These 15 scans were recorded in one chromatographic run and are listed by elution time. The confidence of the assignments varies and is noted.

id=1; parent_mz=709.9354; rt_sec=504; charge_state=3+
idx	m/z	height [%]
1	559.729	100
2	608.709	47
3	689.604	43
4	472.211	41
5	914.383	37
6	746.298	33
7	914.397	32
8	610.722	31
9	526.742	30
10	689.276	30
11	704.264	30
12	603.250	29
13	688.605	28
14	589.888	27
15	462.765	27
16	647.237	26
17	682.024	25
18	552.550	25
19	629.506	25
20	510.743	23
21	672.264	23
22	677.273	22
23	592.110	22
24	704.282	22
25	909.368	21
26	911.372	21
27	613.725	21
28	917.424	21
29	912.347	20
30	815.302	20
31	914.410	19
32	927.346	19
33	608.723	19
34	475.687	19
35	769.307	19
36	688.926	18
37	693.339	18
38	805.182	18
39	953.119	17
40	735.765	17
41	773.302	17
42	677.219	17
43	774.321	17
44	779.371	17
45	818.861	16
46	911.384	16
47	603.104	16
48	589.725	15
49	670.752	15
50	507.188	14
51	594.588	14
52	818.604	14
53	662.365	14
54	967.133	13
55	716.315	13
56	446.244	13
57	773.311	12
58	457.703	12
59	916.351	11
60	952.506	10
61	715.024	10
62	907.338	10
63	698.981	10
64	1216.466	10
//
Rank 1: STSSHGTDEM(ox)ESSSY(ph)RDR
How sure: likely
Annotation: y3 446.244, y7^2+ 475.687, y9^2+ 613.725, y16^3+ 647.237, precursor-H3PO4^3+ 677.273, y4 689.276, precursor-NH3^3+ 704.264, y11^2+ 735.765, b8 773.302

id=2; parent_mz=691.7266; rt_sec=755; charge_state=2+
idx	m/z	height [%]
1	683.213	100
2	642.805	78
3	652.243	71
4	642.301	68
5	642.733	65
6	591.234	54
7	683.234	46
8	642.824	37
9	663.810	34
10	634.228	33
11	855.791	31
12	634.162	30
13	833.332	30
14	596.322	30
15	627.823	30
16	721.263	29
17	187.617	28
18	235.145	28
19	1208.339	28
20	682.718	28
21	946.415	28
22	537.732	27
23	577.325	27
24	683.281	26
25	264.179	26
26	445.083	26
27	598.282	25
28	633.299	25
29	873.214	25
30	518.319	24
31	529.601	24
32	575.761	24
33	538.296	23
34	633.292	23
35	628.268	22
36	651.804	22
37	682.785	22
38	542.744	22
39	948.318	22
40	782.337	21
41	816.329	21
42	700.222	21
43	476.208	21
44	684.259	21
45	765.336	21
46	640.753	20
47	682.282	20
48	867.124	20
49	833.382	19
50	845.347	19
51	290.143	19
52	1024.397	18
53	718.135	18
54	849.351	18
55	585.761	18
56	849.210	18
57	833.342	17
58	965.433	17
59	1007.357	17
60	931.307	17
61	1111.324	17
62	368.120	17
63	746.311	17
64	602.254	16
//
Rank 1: DY(ph)YDRGY(ph)DR
How sure: likely
Alternative assignments: DY(ph)Y(ph)DRGYDR [unlikely]
Annotation (top candidate): y2 290.143, precursor-H3PO4^2+ 642.733, precursor-H2O^2+ 682.718, precursor-NH3^2+ 683.213, y5 746.311, y7-NH3 1007.357, y7 1024.397, b8 1208.339

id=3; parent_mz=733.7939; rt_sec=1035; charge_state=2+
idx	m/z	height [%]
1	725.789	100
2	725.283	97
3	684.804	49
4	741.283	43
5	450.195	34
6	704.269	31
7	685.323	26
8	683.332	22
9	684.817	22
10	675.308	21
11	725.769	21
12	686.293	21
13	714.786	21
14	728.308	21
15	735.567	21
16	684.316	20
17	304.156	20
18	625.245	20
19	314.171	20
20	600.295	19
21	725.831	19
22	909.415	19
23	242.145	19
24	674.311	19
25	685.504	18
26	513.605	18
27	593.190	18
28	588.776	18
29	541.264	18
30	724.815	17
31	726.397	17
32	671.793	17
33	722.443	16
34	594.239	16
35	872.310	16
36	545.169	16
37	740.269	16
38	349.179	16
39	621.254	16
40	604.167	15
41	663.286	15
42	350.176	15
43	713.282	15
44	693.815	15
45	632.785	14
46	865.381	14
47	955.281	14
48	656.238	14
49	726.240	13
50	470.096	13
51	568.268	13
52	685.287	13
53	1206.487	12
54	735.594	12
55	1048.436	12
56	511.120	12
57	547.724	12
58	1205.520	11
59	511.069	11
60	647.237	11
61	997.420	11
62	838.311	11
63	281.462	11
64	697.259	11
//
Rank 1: RPY(ph)QDMEYER
How sure: probable
Modified residues: phosphorylation on Y3 | Elemental formula: C59H88N17O23PS | Cleavages seen: 3 of 9 | Order taken from the database: R1-Q4, M6-Y8, E9-R10
Annotation: y2 304.156, y3-NH3 450.195, b4 625.245, y9-NH3^2+ 647.237, precursor-H3PO4^2+ 684.804, precursor-NH3^2+ 725.283, precursor-NH3^2+ isotope 725.789, b5 740.269

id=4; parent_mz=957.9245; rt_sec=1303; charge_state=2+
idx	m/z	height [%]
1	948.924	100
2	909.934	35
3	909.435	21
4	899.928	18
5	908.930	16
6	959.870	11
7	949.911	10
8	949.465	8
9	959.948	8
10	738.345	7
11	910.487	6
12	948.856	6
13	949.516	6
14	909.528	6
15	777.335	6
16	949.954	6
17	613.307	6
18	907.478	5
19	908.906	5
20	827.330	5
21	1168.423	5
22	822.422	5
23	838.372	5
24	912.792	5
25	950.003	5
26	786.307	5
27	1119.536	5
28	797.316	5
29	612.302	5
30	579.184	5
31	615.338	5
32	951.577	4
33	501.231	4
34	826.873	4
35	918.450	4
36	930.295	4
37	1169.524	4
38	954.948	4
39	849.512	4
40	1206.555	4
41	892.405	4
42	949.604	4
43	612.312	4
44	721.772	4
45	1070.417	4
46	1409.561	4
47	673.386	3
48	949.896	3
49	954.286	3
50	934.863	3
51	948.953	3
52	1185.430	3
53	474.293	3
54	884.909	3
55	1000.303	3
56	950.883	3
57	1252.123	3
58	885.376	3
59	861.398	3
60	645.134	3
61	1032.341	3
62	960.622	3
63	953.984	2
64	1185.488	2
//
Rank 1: ERGSS(ph)LSGTDDGAQEVVK
How sure: possible
Alternative assignments: ERGSSLS(ph)GTDDGAQEVVK [unlikely]; ERGS(ph)SLSGTDDGAQEVVK [unlikely]
Annotation (top candidate): y4 474.293, b5-H2O 579.184, b6-H3PO4 612.312, y6 673.386, b7 797.316, y17-NH3^2+ 884.909, precursor-H3PO4^2+ 908.930, precursor-H3PO4^2+ isotope 909.435, precursor-H3PO4^2+ 2nd isotope 909.934, precursor-H2O^2+ 948.924, b10 1070.417, b11-NH3 1168.423, b11 1185.430

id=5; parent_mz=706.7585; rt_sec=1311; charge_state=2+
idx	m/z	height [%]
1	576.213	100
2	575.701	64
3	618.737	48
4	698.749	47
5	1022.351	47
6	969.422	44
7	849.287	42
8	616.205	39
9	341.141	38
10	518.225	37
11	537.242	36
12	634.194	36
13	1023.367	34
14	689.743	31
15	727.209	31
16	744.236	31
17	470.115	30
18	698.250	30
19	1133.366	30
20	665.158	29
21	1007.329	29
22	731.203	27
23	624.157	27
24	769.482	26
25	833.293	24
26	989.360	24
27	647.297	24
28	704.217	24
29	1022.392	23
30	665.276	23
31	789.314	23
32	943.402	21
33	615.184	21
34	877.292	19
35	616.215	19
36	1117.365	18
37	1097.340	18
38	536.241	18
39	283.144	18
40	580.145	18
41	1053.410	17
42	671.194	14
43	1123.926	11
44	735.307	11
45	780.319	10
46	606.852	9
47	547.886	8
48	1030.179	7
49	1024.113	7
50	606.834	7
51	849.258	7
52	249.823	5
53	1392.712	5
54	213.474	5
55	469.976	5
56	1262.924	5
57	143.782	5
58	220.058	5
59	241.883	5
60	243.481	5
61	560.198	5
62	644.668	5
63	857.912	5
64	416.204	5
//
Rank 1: DFQY(ph)NEEEMK
How sure: confident
Modified residues: phosphorylation on Y4 | Elemental formula: C57H82N13O25PS | Cleavages seen: 5 of 9 | Order taken from the database: D1-F2, E7-K10
Annotation: y4-H2O 518.225, y4 536.241, y8^2+ 575.701, int QY(ph)NE 615.184, b4 634.194, y5 665.276, precursor-NH3^2+ 698.250, precursor-NH3^2+ isotope 698.749, b5-NH3 731.203, a6 849.287, b6 877.292, y7 1022.351, b8-H2O 1117.365, y8-NH3 1133.366

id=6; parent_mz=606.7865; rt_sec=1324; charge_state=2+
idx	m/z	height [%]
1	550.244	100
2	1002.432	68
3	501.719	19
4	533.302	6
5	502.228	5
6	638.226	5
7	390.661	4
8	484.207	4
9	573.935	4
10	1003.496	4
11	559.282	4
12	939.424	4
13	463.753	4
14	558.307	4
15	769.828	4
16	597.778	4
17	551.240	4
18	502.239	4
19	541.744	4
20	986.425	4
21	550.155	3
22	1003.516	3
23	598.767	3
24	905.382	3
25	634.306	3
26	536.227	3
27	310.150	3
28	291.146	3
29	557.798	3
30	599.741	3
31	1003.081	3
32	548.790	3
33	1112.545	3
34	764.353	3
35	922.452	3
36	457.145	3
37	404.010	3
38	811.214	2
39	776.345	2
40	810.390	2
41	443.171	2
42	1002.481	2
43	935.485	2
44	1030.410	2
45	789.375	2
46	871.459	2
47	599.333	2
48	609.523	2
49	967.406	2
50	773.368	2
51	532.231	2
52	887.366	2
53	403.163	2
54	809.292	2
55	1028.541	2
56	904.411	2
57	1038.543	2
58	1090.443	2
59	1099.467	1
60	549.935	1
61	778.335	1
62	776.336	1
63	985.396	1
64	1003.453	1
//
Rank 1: LPPEY(ph)ASTVR
How sure: confident
Modified residues: phosphorylation on Y5 | Elemental formula: C51H82N13O19P | Cleavages seen: 5 of 9 | Order taken from the database: A6-R10
Annotation: y8^2+ 501.719, y5 533.302, y9^2+ 550.244, precursor-H3PO4^2+ 557.798, precursor-H2O^2+ 597.778, int PPEY(ph)A 638.226, y6 776.336, y7-H2O 887.366, y7 905.382, y8-NH3 985.396, y8 1002.432, y9 1099.467

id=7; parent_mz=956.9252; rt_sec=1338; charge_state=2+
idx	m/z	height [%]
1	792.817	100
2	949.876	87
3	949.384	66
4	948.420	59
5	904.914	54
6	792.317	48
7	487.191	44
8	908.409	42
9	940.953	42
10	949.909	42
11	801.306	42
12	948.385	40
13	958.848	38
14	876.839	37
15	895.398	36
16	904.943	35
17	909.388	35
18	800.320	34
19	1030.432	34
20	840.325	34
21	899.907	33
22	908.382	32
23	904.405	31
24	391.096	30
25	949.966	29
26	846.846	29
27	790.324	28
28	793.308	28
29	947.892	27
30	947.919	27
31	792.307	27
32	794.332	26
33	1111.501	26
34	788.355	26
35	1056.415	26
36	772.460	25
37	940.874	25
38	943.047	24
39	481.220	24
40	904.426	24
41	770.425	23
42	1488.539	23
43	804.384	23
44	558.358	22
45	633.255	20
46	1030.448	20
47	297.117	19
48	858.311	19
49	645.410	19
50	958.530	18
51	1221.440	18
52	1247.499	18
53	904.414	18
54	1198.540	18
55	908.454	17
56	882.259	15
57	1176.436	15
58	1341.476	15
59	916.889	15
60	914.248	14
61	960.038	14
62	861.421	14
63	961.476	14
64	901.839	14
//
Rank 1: REDQEGSPPETSLPY(ph)K
How sure: probable
Modified residues: phosphorylation on Y15 | Elemental formula: C78H122N21O33P | Cleavages seen: 4 of 15 | Order taken from the database: R1-G6, P8-E10, T11-L13, P14-K16
Annotation: y3 487.191, y6 788.355, precursor-H2O^2+ 947.919, precursor-NH3^2+ 948.420, y9 1111.501, y10 1198.540

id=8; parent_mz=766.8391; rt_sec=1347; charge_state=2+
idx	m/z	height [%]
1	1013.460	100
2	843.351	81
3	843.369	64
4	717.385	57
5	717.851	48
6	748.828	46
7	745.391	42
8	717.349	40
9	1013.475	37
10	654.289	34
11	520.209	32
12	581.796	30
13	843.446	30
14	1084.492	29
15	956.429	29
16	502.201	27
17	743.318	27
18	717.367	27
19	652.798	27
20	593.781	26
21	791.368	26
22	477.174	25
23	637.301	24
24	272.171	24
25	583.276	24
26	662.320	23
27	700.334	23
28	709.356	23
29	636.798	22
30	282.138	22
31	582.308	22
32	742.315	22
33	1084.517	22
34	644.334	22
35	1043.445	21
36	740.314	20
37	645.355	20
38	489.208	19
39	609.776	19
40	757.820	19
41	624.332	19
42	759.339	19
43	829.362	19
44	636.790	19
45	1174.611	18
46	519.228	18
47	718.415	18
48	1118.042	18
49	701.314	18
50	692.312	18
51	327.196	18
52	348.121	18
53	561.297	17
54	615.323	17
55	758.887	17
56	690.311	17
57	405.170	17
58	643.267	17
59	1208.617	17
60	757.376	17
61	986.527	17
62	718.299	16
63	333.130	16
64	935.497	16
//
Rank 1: MESTAGITTTTS(ph)PR
How sure: possible
Alternative assignments: MESTAGITT(ph)TTSPR [possible]
Annotation (top candidate): y2 272.171, b3 348.121, b5-H2O 502.201, b5 520.209, y12^2+ 636.798, y12^2+ isotope 637.301, y6-H3PO4 644.334, a7 662.320, b7 690.311, y13-H2O^2+ 692.312, y13^2+ 701.314, precursor-H3PO4^2+ 717.851, y6 742.315, y7-H3PO4 745.391, precursor-H2O^2+ 757.820, b8 791.368, y7 843.369, y8 956.429, y10-H3PO4 986.527, y9 1013.460, y10 1084.492, y12-H3PO4 1174.611

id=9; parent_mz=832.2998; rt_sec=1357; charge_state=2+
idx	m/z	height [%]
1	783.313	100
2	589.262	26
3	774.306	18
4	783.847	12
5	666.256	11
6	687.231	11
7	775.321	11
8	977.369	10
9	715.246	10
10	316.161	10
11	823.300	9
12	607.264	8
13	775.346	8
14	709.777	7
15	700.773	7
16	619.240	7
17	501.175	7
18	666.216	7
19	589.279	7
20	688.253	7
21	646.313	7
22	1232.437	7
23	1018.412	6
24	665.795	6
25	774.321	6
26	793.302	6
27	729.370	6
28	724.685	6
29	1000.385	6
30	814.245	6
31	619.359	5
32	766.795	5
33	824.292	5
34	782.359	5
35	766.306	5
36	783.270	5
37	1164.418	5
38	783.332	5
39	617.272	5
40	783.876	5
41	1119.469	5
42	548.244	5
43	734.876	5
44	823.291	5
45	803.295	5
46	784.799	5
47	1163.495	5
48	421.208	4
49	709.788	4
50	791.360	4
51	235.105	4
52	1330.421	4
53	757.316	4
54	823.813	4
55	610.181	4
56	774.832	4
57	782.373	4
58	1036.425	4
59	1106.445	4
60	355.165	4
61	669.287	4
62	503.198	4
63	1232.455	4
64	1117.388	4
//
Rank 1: FSVS(ph)GEGEGDATY(ph)GK
How sure: likely
Alternative assignments: FSVSGEGEGDAT(ph)Y(ph)GK [unlikely]; FSVS(ph)GEGEGDAT(ph)YGK [unlikely]
Annotation (top candidate): b2 235.105, b3-H2O 316.161, b4 501.175, b6-H3PO4 589.262, y5 619.240, y13-H3PO4^2+ 666.256, b6 687.231, y14-H3PO4^2+ 709.777, y13^2+ 715.246, b8-H3PO4 775.321, precursor-H3PO4^2+ 783.313, precursor-H2O^2+ 823.291, y9 977.369, b11-H3PO4 1018.412, b12-H3PO4 1119.469, y12-H3PO4 1232.455, y12 1330.421

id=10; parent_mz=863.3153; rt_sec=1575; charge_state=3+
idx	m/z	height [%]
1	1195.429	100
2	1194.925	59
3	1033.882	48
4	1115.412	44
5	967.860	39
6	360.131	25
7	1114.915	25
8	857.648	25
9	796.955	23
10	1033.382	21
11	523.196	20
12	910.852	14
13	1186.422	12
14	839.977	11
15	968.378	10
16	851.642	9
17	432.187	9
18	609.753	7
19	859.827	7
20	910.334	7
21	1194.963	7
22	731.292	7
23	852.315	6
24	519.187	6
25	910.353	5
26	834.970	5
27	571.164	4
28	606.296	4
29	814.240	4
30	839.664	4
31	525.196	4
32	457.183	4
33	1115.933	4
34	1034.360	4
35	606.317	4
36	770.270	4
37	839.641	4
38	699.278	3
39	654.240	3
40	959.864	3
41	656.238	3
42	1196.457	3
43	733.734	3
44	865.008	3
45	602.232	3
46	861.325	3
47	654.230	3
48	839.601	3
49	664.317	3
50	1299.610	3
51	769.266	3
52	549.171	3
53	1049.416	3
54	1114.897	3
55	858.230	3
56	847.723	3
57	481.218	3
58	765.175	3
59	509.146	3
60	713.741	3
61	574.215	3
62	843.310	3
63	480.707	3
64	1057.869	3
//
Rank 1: AQC(cam)YMDTEQY(ph)EEAVRDY(ph)EK
How sure: confident
Modified residues: carbamidomethylation on C3, phosphorylation on Y10 and phosphorylation on Y17 | Elemental formula: C102H152N26O45P2S2 | Cleavages seen: 10 of 18 | Order taken from the database: E8-Y10, A13-D16, Y17-K19
Annotation: b3 360.131, y7^2+ 480.707, y3 519.187, b4 523.196, y9^2+ 609.753, b5 654.240, b6 769.266, y17^3+ 796.955, y18^3+ 839.641, b7-H2O 852.315, precursor-NH3^3+ 857.648, y12^2+ 859.827, y13^2+ 910.353, y14^2+ 967.860, y15^2+ 1033.382, y15^2+ isotope 1033.882, y16^2+ 1114.915, y16^2+ isotope 1115.412, y17-NH3^2+ 1186.422, y17^2+ 1194.925, y17^2+ isotope 1195.429

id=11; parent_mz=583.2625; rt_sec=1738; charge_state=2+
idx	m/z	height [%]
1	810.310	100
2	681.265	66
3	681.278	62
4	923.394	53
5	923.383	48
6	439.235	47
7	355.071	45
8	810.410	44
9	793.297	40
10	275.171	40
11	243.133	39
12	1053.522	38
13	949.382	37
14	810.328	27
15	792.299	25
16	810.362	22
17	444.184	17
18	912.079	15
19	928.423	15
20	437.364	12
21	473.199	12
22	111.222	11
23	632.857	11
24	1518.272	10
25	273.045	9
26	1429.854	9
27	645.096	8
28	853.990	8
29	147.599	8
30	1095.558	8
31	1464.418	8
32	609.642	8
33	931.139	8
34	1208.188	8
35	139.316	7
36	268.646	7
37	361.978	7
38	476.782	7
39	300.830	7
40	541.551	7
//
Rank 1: ELLEYY(ph)QK
How sure: probable
Alternative assignments: ELLEY(ph)YQK [unlikely]
Modified residues: phosphorylation on Y6 | Elemental formula: C51H77N10O19P | Cleavages seen: 4 of 7 | Order taken from the database: E1-L2, Y5-Y6, Q7-K8
Annotation (top candidate): b2 243.133, y2 275.171, y4 681.265, y5-H2O 792.299, y5 810.310, y6 923.394

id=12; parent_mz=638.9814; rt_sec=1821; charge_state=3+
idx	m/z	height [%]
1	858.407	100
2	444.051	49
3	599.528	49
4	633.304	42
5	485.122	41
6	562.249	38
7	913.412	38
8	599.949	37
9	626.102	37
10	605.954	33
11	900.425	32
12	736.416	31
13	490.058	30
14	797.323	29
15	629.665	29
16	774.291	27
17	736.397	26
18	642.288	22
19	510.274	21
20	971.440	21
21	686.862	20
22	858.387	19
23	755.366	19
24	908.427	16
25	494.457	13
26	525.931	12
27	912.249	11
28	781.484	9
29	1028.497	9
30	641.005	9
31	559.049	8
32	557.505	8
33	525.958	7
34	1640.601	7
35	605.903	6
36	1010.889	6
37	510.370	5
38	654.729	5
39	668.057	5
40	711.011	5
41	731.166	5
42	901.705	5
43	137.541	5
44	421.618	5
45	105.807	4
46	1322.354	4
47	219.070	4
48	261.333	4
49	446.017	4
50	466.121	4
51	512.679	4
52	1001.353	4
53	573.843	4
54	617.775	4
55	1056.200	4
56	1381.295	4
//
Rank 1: VTY(ph)VVIGDGRDEEIAAK
How sure: probable
Modified residues: phosphorylation on Y3 | Elemental formula: C80H132N21O31P | Cleavages seen: 5 of 16 | Order taken from the database: T2-Y3, G7-K17
Annotation: y16^3+ 605.954, precursor-NH3^3+ 633.304, b5 642.288, y13^2+ 686.862, y14^2+ 736.397, b6 755.366, y16^2+ 908.427

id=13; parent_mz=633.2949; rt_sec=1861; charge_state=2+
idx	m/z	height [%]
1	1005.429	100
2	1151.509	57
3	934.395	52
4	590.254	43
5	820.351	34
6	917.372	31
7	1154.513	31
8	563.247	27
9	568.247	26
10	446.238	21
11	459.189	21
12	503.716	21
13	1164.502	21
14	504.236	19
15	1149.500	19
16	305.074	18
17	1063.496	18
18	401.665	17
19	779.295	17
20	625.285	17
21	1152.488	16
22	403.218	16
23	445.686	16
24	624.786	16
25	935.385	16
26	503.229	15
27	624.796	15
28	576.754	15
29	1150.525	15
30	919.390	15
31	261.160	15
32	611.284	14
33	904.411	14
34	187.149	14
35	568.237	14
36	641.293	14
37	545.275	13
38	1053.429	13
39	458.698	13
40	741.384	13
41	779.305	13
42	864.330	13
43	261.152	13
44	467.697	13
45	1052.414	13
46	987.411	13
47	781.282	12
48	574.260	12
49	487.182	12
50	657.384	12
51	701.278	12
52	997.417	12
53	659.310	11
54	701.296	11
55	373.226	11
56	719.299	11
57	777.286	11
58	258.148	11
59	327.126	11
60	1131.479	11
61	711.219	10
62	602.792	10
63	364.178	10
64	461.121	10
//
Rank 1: IFANTESY(ph)LK
How sure: confident
Modified residues: phosphorylation on Y8 | Elemental formula: C55H85N12O20P | Cleavages seen: 7 of 9 | Order taken from the database: Y8-K10
Annotation: b2 261.160, y6-H2O^2+ 401.665, b4 446.238, y7-H2O^2+ 458.698, y7-NH3^2+ 459.189, y7^2+ 467.697, y3 503.229, y9-NH3^2+ 568.237, y9^2+ 576.754, y4 590.254, precursor-NH3^2+ 624.786, precursor-NH3^2+ isotope 625.285, b6-NH3 659.310, y5-H2O 701.296, y5 719.299, y6 820.351, y7-NH3 917.372, y7 934.395, y8-H2O 987.411, y8 1005.429, y9 1152.488

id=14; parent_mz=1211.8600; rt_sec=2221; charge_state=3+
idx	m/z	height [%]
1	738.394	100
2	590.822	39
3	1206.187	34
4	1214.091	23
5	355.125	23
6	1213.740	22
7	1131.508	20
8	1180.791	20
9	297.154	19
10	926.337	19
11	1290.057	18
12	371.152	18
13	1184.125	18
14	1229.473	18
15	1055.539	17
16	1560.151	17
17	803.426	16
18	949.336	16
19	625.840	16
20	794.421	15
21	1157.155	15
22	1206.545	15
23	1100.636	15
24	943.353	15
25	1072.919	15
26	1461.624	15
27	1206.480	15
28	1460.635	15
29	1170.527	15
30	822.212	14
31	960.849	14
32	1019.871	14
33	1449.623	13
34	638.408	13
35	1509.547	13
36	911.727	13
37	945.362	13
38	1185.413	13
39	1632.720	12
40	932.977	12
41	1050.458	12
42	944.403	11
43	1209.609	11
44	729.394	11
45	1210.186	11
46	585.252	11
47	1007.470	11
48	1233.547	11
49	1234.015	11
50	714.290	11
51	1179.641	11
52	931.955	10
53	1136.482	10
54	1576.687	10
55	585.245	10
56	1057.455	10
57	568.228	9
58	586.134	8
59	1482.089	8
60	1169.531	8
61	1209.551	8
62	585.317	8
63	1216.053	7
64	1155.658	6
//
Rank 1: (ac)-AEQDVENDLLDY(ph)DEEEEPQAPQESTPAPPKK
How sure: probable
Modified residues: acetylation on the N-terminus and phosphorylation on Y12 | Elemental formula: C151H230N37O65P | Cleavages seen: 9 of 30 | Order taken from the database: A1-Q3, D4-V5, N7-D8, D11-E14, P18-Q19, P21-K31
Annotation: int PQA 297.154, b3 371.152, b5-NH3 568.228, b5 585.252, y12^2+ 625.840, b6 714.290, y14-H2O^2+ 729.394, y14^2+ 738.394, b8-NH3 926.337, y17^2+ 931.955, b8 943.353, b10 1169.531, y11 1179.641, precursor-NH3^3+ 1206.187, y25^2+ 1460.635

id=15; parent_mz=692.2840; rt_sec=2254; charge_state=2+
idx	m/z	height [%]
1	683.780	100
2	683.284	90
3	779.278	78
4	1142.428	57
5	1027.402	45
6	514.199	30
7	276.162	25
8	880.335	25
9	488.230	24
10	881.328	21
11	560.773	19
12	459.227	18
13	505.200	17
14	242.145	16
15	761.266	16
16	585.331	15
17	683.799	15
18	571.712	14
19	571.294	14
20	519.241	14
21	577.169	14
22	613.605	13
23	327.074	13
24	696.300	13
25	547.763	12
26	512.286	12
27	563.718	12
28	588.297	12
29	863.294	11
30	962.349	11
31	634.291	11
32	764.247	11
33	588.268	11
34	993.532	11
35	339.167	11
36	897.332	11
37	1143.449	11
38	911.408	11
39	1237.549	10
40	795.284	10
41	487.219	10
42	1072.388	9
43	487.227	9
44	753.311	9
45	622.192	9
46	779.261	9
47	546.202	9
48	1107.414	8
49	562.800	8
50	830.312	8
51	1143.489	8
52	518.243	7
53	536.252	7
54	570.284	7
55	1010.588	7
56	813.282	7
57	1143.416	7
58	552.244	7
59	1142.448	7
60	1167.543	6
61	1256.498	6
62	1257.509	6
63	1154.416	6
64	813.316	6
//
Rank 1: QLDFTY(ph)EMTR
How sure: confident
Modified residues: phosphorylation on Y6 | Elemental formula: C57H87N14O22PS | Cleavages seen: 6 of 9 | Order taken from the database: Q1-L2, E7-M8, T9-R10
Annotation: b2 242.145, y2 276.162, b3-H2O 339.167, b4-NH3 487.219, y7-H2O^2+ 505.200, y7^2+ 514.199, y4-H2O 518.243, y4 536.252, y8^2+ 571.712, b5-NH3 588.268, precursor-H2O^2+ 683.284, precursor-NH3^2+ 683.780, y5-H2O 761.266, y5 779.278, b6-H2O 830.312, y6-NH3 863.294, y6 880.335, y7 1027.402, y8 1142.428

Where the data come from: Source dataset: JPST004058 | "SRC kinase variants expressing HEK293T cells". Sample organism: Homo sapiens. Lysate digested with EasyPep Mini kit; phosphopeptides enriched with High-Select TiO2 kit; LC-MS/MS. Conditions of this sample: strain: HEK293T; material: cell lysate; extract: TiO2 phosphopeptide enrichment. Digestion was done with trypsin.